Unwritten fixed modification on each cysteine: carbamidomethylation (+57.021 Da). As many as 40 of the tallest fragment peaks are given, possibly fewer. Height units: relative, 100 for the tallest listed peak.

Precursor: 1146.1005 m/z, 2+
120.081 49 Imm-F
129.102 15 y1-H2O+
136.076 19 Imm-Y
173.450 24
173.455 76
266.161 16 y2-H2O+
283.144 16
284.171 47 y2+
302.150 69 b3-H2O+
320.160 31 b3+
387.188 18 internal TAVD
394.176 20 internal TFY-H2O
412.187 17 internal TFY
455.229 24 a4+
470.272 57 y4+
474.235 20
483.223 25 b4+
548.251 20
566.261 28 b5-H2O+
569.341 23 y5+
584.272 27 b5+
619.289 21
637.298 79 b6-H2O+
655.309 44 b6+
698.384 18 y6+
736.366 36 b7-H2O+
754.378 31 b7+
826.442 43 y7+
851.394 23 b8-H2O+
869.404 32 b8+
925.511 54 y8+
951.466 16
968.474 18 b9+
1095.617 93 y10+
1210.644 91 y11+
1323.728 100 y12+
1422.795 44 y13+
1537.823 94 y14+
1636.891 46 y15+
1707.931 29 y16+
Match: ATFYTAVDVIDGIVQEVSVHK (prob. 99%)
Explained intensity: 88%; From protein: Dinitrogenase iron-molybdenum cofactor biosynthesis domain-containing protein (SMUL_2025, A0AA86ALZ8); Observed mass: 2290.186 Da; Residues whose order the peaks leave open: A1-F3, G12-I13, S18-V19, H20-K21

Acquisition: The study covers Sulfurospirillum multivorans and Sulfurospirillum cavolei NBRC 109482. Experimental condition: material: cells; extract: crude extract, short SDS gel cleanup. enzyme=trypsin. Measured on Orbitrap Fusion (HCD).